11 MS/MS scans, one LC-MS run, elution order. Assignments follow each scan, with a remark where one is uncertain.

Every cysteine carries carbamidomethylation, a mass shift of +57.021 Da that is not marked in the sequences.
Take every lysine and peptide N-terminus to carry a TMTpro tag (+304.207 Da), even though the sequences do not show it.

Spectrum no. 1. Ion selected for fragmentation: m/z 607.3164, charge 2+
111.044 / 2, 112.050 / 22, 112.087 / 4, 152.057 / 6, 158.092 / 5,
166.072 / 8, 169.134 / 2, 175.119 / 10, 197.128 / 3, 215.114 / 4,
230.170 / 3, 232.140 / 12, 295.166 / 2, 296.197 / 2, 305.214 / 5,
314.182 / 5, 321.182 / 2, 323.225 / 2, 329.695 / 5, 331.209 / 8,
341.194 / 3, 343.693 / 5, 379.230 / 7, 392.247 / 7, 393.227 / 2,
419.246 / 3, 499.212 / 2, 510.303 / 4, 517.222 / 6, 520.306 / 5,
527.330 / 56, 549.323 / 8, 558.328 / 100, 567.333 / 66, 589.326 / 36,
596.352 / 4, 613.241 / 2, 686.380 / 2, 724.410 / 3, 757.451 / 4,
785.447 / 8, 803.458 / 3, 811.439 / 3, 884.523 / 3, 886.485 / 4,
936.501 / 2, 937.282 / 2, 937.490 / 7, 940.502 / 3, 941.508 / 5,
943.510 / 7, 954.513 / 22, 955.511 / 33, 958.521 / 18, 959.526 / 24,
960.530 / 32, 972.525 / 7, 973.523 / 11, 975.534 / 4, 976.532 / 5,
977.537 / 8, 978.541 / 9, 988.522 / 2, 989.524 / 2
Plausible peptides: {"SQS(ph)PVVGR": 0.99}
Assignments: y1 175.119, y2 232.140, y3 331.209, y5 527.330, b1 392.247, b2 520.306, y1-NH3 158.092, y2-NH3 215.114, y3-NH3 314.182, y5-NH3 510.303, y6-H3PO4 596.352, y7-H3PO4 724.410, b3-H3PO4 589.326, b4-H3PO4 686.380, b5-H3PO4 785.447, b6-H3PO4 884.523, precursor-H3PO4^2+ 558.328, int PV-CO 169.134, int PV 197.128, int PVV 296.197, R-NH3 immonium 112.087, intact tag 305.214

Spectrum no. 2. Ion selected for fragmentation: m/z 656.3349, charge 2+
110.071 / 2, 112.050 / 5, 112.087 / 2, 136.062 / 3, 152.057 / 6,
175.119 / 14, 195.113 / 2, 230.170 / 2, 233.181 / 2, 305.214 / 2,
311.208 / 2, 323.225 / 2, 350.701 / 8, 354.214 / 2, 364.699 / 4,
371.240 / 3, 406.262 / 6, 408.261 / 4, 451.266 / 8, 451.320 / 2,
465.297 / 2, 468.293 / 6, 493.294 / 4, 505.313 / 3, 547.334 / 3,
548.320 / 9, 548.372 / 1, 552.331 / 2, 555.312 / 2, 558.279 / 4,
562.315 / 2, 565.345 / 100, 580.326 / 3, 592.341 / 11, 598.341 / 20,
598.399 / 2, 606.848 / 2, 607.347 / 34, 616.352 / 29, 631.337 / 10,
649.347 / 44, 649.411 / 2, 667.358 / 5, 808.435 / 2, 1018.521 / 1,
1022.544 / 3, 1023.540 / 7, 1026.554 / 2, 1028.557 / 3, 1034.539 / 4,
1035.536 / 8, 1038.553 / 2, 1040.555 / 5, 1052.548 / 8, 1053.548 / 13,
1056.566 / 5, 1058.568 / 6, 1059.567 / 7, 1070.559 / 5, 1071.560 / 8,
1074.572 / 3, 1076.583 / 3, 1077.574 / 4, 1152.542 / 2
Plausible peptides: {"TSSS(ph)PPPVR": 0.99}
Assignments: y1 175.119, y3 371.240, y4 468.293, y5 565.345, b1 406.262, b2 493.294, b3 580.326, y3-NH3 354.214, y4-NH3 451.266, y5-NH3 548.320, y8-H3PO4 808.435, b3-H2O 562.315, b4-H3PO4 649.347, a2 465.297, a3 552.331, precursor-H3PO4^2+ 607.347, int PP 195.113, R-NH3 immonium 112.087, intact tag 305.214

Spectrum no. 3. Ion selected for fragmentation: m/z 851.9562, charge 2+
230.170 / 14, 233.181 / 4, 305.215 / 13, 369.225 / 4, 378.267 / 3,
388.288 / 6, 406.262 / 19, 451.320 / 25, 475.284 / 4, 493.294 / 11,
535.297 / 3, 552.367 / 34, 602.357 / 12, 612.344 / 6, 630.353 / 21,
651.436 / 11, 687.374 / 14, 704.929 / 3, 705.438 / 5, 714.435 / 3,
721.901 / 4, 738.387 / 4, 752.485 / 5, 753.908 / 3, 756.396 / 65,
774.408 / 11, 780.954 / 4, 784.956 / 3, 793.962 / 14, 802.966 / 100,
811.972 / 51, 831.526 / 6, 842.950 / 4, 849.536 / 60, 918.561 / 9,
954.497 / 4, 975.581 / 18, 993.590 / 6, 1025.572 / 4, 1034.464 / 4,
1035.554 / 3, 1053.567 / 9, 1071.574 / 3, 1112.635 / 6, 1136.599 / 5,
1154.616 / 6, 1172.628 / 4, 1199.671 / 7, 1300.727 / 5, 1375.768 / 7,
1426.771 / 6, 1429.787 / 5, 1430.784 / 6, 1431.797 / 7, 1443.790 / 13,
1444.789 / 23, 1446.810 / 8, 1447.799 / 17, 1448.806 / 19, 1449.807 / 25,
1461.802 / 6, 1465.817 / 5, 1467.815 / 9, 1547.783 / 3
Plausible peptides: {"TSHGS(ph)PTVTK": 0.99}
Assignments: y1 451.320, y2 552.367, y3 651.436, y4 752.485, y5 849.536, b1 406.262, b2 493.294, b3 630.353, b4 687.374, y5-H2O 831.526, y6-H3PO4 918.561, y7-H3PO4 975.581, y8-H3PO4 1112.635, y9-H3PO4 1199.671, b2-H2O 475.284, b3-H2O 612.344, b5-H3PO4 756.396, b7-H3PO4 954.497, b7-H2O 1034.464, b8-H3PO4 1053.567, b9-H3PO4 1154.616, a1 378.267, a3 602.357, precursor-H3PO4^2+ 802.966, precursor-H2O^2+ 842.950, intact tag 305.215

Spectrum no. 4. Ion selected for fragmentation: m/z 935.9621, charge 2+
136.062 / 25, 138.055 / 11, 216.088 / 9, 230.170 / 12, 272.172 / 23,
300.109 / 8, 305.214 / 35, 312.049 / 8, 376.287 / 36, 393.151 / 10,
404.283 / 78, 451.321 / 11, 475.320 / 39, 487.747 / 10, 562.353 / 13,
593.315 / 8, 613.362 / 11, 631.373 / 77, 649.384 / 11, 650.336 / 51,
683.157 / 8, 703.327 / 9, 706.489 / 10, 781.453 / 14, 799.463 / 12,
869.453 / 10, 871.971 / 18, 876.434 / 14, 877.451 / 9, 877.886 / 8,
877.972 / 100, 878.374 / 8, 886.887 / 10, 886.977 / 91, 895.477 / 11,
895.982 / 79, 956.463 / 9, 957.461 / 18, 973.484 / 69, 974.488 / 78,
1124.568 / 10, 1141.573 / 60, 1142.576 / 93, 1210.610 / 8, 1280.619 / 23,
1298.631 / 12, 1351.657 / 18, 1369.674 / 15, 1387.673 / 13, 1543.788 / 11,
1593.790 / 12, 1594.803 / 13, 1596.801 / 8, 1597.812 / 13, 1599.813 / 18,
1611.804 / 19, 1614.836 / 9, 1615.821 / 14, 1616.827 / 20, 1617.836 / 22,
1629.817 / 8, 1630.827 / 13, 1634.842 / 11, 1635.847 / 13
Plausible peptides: {"VASS(ph)PAPPEGPSHPR with an M+1 precursor": 0.98}
Assignments: y2 272.172, y5 593.315, y6 650.336, y8 876.434, y9 973.484, y11 1141.573, b1 404.283, b2 475.320, b3 562.353, y9-NH3 956.463, b4-H3PO4 631.373, b6-H3PO4 799.463, a1 376.287, intact tag 305.214, y9-NH3 iso1 957.461, y9 iso1 974.488, y11 iso1 1142.576

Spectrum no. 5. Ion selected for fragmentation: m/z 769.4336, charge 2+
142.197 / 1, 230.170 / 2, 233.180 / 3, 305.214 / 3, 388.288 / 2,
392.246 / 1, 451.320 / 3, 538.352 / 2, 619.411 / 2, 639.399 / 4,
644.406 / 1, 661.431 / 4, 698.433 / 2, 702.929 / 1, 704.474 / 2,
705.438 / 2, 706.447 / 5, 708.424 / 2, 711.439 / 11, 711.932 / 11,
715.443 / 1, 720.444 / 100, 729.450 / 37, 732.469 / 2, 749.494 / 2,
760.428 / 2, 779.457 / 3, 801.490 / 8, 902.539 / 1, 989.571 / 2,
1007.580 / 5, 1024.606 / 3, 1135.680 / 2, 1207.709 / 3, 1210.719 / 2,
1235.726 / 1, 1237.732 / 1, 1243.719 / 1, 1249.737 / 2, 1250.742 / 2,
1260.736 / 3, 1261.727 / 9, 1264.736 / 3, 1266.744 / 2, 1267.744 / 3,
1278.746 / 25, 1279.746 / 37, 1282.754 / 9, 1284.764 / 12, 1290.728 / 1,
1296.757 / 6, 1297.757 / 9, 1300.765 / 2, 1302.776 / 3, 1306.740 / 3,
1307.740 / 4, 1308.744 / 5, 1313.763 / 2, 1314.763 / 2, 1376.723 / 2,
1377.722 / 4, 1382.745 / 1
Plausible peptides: {"SLRAS(ph)TSK": 0.80, "anything else": 0.20}
Assignments: y1 451.320, y2 538.352, y3 639.399, b1 392.246, b3 661.431, b4 732.469, y4-H3PO4 708.424, y5-H3PO4 779.457, b3-NH3 644.406, b4-NH3 715.443, b5-H3PO4 801.490, b6-H3PO4 902.539, b7-H3PO4 989.571, a4 704.474, precursor-H3PO4^2+ 720.444, precursor-H2O^2+ 760.428, intact tag 305.214

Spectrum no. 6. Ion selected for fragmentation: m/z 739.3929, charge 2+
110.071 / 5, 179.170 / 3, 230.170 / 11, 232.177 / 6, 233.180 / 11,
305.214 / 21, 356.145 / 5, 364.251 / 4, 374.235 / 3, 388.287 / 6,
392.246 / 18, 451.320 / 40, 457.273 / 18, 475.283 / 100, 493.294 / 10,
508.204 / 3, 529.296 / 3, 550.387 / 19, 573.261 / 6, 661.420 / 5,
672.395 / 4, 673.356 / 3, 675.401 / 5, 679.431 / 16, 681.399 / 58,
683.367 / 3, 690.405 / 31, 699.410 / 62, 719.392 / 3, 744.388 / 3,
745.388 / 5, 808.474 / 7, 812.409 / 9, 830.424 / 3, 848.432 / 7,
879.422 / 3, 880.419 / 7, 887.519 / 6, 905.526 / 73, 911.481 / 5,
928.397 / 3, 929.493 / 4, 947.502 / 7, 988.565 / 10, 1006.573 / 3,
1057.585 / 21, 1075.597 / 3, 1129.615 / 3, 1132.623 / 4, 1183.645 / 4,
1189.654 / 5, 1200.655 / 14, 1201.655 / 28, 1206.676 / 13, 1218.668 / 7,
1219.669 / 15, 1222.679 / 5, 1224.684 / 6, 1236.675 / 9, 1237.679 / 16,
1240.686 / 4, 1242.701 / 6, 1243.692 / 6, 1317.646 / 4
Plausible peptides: {"ST(ph)PEEVK": 0.95}
Assignments: y1 451.320, y2 550.387, y3 679.431, y4 808.474, y5 905.526, b1 392.246, b2 573.261, b5 928.397, y3-H2O 661.420, y5-H2O 887.519, y6-H3PO4 988.565, b2-H3PO4 475.283, b5-H3PO4 830.424, b6-H3PO4 929.493, a1 364.251, precursor-H3PO4^2+ 690.405, int PEE 356.145, intact tag 305.214

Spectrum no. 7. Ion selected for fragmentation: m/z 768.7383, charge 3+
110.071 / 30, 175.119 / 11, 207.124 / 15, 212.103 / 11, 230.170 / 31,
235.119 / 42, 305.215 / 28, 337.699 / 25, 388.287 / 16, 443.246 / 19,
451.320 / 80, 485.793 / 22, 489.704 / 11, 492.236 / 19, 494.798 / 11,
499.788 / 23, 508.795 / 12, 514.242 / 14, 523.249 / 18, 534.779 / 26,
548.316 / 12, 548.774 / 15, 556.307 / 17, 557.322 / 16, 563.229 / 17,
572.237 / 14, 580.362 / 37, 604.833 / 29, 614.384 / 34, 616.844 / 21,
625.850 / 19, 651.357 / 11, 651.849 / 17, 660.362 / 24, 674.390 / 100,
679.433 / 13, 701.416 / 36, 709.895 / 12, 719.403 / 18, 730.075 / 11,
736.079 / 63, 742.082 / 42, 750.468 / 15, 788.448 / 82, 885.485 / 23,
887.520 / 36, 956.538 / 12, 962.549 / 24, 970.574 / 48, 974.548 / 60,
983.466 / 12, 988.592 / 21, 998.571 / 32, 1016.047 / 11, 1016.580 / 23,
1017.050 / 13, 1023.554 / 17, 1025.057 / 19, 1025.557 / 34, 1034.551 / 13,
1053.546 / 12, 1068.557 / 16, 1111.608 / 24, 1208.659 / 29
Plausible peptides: {"RSGS(ph)PNLPHSVSSYK": 0.90, "RS(ph)GSPNLPHSVSSYK": 0.10}
Assignments, assuming the first: y1 451.320, y2 614.384, y3 701.416, y4 788.448, y5 887.520, y6 974.548, y7 1111.608, y7^2+ 556.307, y8 1208.659, y8^2+ 604.833, b6 983.466, b6^2+ 492.236, b7^2+ 548.774, y6-H2O 956.538, b4-H3PO4 674.390, b4-H3PO4^2+ 337.699, b6-H3PO4 885.485, b6-H3PO4^2+ 443.246, b7-H3PO4 998.571, b7-H3PO4^2+ 499.788, b8-H3PO4^2+ 548.316, b9-H3PO4^2+ 616.844, b10-H3PO4^2+ 660.362, b11-H3PO4^2+ 709.895, precursor-H3PO4^3+ 736.079, int PH-CO 207.124, int PN 212.103, int PH 235.119, H immonium 110.071, intact tag 305.215

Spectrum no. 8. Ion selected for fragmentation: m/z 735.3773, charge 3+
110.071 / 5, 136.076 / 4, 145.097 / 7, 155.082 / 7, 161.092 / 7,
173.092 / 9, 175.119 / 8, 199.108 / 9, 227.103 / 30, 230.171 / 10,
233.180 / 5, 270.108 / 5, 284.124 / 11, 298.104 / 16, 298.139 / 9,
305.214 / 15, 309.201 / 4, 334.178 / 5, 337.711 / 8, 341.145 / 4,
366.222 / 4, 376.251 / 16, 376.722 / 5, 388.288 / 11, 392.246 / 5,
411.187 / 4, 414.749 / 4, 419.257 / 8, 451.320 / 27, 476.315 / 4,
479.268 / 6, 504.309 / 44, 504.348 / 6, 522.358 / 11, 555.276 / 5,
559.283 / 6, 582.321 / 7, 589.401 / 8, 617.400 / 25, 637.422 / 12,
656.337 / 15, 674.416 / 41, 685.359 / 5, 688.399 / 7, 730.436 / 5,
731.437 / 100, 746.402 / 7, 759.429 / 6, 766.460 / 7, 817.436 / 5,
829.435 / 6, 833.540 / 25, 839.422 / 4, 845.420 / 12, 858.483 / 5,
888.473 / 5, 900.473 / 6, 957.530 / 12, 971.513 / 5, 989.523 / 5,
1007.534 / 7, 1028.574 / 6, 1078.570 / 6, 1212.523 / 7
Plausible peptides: {"AQLGGPEAAKS(ph)DETAA": 0.90, "AQLGGPEAAKSDET(ph)AA": 0.10}
Assignments, assuming the first: y2 161.092, b1 376.251, b2 504.309, b3 617.400, b4 674.416, b5 731.437, b7 957.530, b8 1028.574, b10^2+ 766.460, y7-H3PO4 1007.534, y8-H3PO4 1078.570, b12-H3PO4^2+ 858.483, a2 476.315, a3 589.401, int TA-CO 145.097, int GP 155.082, int TA 173.092, int PE-CO 199.108, int PE 227.103, int GPE 284.124, int PEA 298.139, int GGPE 341.145, int AK 504.348, intact tag 305.214

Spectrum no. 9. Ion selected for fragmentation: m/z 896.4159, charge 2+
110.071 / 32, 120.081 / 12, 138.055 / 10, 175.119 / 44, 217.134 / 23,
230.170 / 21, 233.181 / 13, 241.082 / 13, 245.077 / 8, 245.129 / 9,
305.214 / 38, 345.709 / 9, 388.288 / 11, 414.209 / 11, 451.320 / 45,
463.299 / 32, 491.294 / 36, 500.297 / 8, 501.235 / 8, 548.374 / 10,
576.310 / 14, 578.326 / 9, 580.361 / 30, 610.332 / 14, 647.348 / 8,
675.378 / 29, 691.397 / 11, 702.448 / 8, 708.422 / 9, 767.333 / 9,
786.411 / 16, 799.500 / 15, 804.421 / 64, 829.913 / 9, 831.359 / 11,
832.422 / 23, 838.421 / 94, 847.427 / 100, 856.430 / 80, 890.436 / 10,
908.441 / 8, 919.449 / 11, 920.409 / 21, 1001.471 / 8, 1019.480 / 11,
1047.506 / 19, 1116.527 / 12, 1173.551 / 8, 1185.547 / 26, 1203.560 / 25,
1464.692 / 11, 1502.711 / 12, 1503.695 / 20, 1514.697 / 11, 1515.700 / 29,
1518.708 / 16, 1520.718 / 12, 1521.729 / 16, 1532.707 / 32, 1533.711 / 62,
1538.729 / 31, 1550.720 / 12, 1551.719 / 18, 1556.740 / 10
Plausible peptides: {"WSS(ph)QDEVSTNVR": 0.99}
Assignments: y1 175.119, y5 576.310, y6 675.378, y7 804.421, y8 919.449, y9 1047.506, b1 491.294, b2 578.326, y7-H2O 786.411, y10-H3PO4 1116.527, y11-H3PO4 1203.560, b3-H3PO4 647.348, b5-H3PO4 890.436, b6-H3PO4 1019.480, a1 463.299, precursor-H3PO4^2+ 847.427, intact tag 305.214

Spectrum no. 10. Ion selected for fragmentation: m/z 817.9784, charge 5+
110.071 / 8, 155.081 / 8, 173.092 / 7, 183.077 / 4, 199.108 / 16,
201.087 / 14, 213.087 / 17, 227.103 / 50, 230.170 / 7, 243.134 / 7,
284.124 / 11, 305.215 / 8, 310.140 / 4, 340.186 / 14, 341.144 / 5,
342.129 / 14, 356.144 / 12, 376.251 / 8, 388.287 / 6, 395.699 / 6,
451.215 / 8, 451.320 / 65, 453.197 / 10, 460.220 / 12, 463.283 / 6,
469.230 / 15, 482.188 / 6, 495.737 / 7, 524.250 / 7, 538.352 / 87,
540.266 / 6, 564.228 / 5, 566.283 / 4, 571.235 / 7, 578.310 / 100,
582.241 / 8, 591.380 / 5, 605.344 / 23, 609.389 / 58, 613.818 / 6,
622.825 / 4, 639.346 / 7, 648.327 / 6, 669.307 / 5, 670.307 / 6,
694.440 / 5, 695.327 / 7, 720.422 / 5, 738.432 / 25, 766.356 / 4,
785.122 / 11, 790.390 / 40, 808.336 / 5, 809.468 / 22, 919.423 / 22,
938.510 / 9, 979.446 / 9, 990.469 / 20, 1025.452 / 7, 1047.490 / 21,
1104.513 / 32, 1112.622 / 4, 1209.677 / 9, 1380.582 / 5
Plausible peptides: {"ASDPDEAGGPEGSEAVQSGT(ph)PEEPEPELEAEASK with an M+1 precursor": 0.40, "ASDPDEAGGPEGS(ph)EAVQSGTPEEPEPELEAEASK with an M+1 precursor": 0.30, "ASDPDEAGGPEGSEAVQS(ph)GTPEEPEPELEAEASK with an M+1 precursor": 0.20}
Assignments, assuming the first: y1 451.320, y2 538.352, y3 609.389, y4 738.432, y5 809.468, y6 938.510, y9^2+ 639.346, b1 376.251, b2 463.283, b3 578.310, b5 790.390, b6 919.423, b7 990.469, b8 1047.490, b9 1104.513, y3-H2O 591.380, y4-H2O 720.422, int GP 155.081, int EA-CO 173.092, int EA-H2O 183.077, int PE-CO 199.108, int EA 201.087, int DP 213.087, int PE 227.103, int EL 243.134, int GPE 284.124, int PEL 340.186, int GGPE 341.144, int PDE 342.129, int PEE 356.144, int PEEP 453.197, int EPEL 469.230, int PELEA 540.266, int PEPEL 566.283, int PEGSEA 571.235, int PEEPE 582.241, int PELEAE 669.307, int PEPELE 695.327, intact tag 305.215, int PELEAE iso1 670.307

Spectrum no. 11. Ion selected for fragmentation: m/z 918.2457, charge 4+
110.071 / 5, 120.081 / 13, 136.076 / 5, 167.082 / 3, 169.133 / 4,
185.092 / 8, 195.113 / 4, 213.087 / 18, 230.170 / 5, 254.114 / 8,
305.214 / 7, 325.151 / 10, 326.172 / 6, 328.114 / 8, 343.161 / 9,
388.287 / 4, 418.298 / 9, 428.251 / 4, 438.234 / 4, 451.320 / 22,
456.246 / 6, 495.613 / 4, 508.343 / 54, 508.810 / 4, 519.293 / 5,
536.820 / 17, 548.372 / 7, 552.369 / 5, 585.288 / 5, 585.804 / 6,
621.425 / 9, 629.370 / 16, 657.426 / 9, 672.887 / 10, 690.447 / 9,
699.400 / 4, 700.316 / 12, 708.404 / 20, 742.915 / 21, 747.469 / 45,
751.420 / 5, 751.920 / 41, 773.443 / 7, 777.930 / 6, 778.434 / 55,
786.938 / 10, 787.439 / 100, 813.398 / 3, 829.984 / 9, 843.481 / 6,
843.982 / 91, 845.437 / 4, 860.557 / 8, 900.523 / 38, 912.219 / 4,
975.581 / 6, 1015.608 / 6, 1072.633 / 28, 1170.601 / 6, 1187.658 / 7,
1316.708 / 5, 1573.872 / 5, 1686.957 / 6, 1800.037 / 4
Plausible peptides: {"KYDLESASAILPSSAIEDPDLGS(ph)LGK with an M+1 precursor": 0.99}
Assignments: y1 451.320, y2 508.343, y3 621.425, y5 845.437, y8 1170.601, y8^2+ 585.804, b3 1015.608, b5^2+ 629.370, b6^2+ 672.887, b7^2+ 708.404, b8^2+ 751.920, b9 1573.872, b9^2+ 787.439, b10 1686.957, b10^2+ 843.982, b11 1800.037, b11^2+ 900.523, y4-H3PO4 690.447, y5-H3PO4 747.469, y6-H3PO4 860.557, y7-H3PO4 975.581, y8-H3PO4 1072.633, y8-H3PO4^2+ 536.820, y9-H3PO4 1187.658, y10-H3PO4 1316.708, b7-H2O^2+ 699.400, b8-H2O^2+ 742.915, b9-H2O^2+ 778.434, int PS-H2O 167.082, int PS 185.092, int DP 213.087, int PDL 326.172, int DPD 328.114, int PSSA 343.161, int PSSAI 456.246, int PSSAIE 585.288, Y immonium 136.076, intact tag 305.214

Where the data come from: Sampled organism(s): Homo sapiens. Sample conditions: strain: HEC-50B; material: cells; time: 12 days culture; extract: phosphopeptides (Fe-NTA enrichment); mixed conditions: wild type and MAPK14 knockout, 2D monolayer and 3D spheroid; fraction: 1. The protease here was trypsin. The fragmentation method was HCD, and the measurements were made on Orbitrap Exploris 480.